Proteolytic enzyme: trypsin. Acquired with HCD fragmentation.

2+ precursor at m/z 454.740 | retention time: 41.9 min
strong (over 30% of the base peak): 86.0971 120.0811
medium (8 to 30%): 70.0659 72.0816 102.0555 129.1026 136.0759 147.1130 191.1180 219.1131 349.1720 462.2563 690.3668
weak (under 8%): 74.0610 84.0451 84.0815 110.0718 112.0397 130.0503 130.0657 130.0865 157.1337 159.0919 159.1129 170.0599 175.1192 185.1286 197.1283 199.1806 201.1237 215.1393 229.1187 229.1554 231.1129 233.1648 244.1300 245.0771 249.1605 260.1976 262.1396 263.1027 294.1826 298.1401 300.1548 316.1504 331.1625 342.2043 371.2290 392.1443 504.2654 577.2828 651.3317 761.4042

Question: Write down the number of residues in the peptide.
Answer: Peptide length = 8 residues.

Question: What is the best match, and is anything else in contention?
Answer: FALDLSDK (0.99)

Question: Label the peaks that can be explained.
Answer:
147.1130  y1
262.1396  y2
349.1720  y3
462.2563  y4
577.2828  y5
690.3668  y6
761.4042  y7
219.1131  b2
129.1026  y1-H2O
130.0865  y1-NH3
244.1300  y2-H2O
331.1625  y3-H2O
191.1180  a2
157.1337  internal AL-CO
185.1286  internal AL
201.1237  internal LS
229.1187  internal LD
298.1401  internal DLS-H2O
300.1548  internal ALD
316.1504  internal DLS
342.2043  internal LDL
84.0815  imm(K-NH3)
86.0971  imm(L/I)
120.0811  imm(F)

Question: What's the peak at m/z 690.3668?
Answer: That peak, m/z 690.3668, is y6: the last 6 residues (LDLSDK), charge 1+.

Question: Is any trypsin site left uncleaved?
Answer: The peptide contains none.